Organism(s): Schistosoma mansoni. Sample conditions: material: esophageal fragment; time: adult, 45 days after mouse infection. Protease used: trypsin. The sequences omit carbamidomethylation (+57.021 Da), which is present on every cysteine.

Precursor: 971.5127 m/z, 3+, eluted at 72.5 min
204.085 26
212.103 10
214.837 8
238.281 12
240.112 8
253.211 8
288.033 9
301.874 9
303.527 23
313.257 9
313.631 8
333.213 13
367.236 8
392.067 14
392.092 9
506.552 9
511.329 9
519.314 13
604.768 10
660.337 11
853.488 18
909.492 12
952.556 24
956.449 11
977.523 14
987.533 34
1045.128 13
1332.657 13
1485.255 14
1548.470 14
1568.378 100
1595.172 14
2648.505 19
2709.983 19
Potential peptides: {"RQLIDQVVQTALSETQDPEEISVSVK": 0.60}
Precursor neutral mass: 2911.516 Da
Fragment matches: 333.213 y3, 511.329 b4, 519.314 y5, 853.488 b7, 952.556 b8, 987.533 y9